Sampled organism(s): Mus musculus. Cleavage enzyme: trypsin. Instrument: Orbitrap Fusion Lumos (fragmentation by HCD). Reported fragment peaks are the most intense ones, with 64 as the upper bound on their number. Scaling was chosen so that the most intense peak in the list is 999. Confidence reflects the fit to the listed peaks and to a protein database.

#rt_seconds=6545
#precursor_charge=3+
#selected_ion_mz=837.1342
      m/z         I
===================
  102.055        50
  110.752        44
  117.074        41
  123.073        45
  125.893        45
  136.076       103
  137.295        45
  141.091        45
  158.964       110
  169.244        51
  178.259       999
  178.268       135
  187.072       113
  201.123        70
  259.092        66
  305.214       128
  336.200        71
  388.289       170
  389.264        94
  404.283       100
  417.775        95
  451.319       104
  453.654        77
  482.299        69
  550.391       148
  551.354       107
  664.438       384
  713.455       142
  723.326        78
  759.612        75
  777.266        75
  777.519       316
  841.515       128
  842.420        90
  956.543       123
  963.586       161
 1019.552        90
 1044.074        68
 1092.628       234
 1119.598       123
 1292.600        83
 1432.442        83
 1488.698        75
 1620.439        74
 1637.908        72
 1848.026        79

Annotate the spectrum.
550.391 y_2, 713.455 y_3, 841.515 y_5, 956.543 y_6, 1119.598 y_7, 404.283 b_1, 551.354 b_2, 664.438 b_3, 777.519 b_4, 963.586 b_6, 1092.628 b_7, 102.055 immonium E, 136.076 immonium Y, 305.214 tag ion

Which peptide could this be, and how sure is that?
(tmtpro)-VFLLGEEVAQYDGAYK(tmtpro)V 0.99

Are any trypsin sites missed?
Uncut after K16; total 1.

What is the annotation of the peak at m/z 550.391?
m/z 550.391 is assigned as y_2, that is, the last 2 residues (KV), charge 1+.